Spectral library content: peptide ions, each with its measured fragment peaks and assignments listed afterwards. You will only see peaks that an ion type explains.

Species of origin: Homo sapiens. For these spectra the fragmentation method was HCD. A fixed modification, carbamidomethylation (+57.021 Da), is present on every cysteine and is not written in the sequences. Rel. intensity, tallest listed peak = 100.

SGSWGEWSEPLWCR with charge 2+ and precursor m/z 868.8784
145.060 6 b2
159.091 92 imm(W)
175.118 14 y1
187.070 4 int GE
214.082 4 b3-H2O
232.092 8 b3
244.108 5 int WG
246.123 9 int SW-CO
256.109 6 int SW-H2O
274.119 11 int SW
313.129 5 int GSW-H2O
331.140 4 int GSW
335.148 27 y2
373.149 16 int WGE
400.160 14 b4-H2O
457.181 13 b5-H2O
460.178 5 int SWGE
521.228 19 y3
576.236 4 a6
586.223 15 b6-H2O
604.235 6 b6
714.336 8 y5-NH3
731.363 100 y5
772.301 5 b7-H2O
860.405 24 y6
947.436 71 y7
1133.516 72 y8
1262.559 19 y9
1319.579 52 y10
Probability: 0.99

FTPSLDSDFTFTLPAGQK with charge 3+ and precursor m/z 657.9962
120.081 90 imm(F)
129.102 8 y1-H2O
147.113 9 y1
185.092 7 int PS
221.128 43 a2
226.118 4 int PAG
231.113 7 b2-H2O
249.123 26 b2
250.645 14 y5^2
332.193 9 y3
354.179 9 int PAGQ
403.227 6 y4
413.203 18 int PSLD
500.283 100 y5
613.367 25 y6
615.261 21 int PSLDSD
714.415 35 y7
845.367 12 b8-H2O
861.484 22 y8
962.529 8 y9
992.427 4 b9-H2O
1010.437 4 b9
1093.485 8 b10-H2O
Probability: 0.99

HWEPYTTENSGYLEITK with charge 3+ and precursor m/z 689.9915
110.071 39 imm(H)
129.102 43 y1-H2O
130.086 16 y1-NH3
136.076 100 imm(Y)
147.113 28 y1
159.091 15 imm(W)
185.092 13 int TT-H2O
203.102 15 int TT
215.139 17 int IT
231.096 13 int TE
243.133 15 int LE
248.160 26 y2
296.150 13 a2
324.145 39 b2
361.244 16 y3
435.177 24 b3-H2O
453.187 39 b3
490.287 13 y4
550.240 19 b4
603.371 19 y5
713.302 23 b5
796.338 16 b6-H2O
823.455 24 y7
897.388 14 b7-H2O
910.486 18 y8
1024.536 18 y9
Probability: 0.99

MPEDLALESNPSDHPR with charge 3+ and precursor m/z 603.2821
110.072 6 imm(H)
157.134 8 int LA-CO
175.120 25 y1
185.129 7 int LA
199.109 9 int PE-CO
227.104 14 int PE
243.135 7 int LE
255.147 6 y2-NH3
272.173 46 y2
300.120 6 int PSD
300.157 12 int DLA
342.131 53 int PED
354.678 11 y6^2
358.147 9 b3
391.223 4 y3-H2O
409.233 86 y3
437.182 6 int PSDH
455.216 10 y8^2
524.263 16 y4
526.256 22 int PEDLA
611.287 23 y5
657.300 20 b6
690.337 14 y6-H2O
708.346 100 y6
770.379 6 b7
822.390 9 y7
909.422 17 y8
1038.462 9 y9
1151.551 6 y10
Probability: 0.99